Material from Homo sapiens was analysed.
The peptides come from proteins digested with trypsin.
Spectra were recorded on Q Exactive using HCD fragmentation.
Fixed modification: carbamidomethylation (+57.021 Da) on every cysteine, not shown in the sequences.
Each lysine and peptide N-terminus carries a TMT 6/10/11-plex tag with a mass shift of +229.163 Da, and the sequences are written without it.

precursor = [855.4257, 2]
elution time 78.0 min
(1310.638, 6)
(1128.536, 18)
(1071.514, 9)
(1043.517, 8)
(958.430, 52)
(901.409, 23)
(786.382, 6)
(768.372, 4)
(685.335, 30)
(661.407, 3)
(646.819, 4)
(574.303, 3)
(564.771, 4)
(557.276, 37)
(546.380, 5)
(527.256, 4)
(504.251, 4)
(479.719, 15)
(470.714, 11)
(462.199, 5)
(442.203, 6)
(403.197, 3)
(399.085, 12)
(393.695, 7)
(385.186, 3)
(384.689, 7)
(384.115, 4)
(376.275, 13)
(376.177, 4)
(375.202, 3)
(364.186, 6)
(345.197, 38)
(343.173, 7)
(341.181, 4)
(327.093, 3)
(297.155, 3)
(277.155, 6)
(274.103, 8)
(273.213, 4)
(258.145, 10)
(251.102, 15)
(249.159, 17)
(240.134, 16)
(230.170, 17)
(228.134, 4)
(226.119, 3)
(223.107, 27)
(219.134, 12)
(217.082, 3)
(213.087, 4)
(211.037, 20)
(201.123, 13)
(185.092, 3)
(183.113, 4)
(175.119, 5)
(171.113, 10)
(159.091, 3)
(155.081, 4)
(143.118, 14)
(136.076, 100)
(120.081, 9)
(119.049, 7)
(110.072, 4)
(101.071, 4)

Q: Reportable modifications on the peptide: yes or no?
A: None.

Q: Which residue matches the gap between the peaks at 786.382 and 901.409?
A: The gap comes to 115.027. The residue that fits is aspartate (D), residue mass 115.027.

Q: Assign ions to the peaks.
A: 219.134 y2 +LS; 345.197 b1 +D; 557.276 b3 +PD; 685.335 b4 +Q; 786.382 b5 +T; 901.409 b6 +D; 958.430 b7 +G; 1071.514 b8 +L; 1128.536 b9 +G; 201.123 y2-H2O; 364.186 y3-H2O; 768.372 b5-H2O; 1310.638 b11-H2O; 1043.517 a8; 143.118 int. GL-CO; 171.113 int. GL; 185.092 int. PD-CO; 213.087 int. PD; 217.082 int. TD; 223.107 int. SY-CO; 228.134 int. GLG; 240.134 int. GLS-H2O; 249.159 int. YL-CO; 251.102 int. SY; 258.145 int. GLS; 274.103 int. TDG; 277.155 int. YL; 101.071 imm Q; 136.076 imm Y; 230.170 tag ion

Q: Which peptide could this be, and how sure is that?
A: {"DPDQTDGLGLSYLS": "high, 99%"}

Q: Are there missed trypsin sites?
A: No missed sites.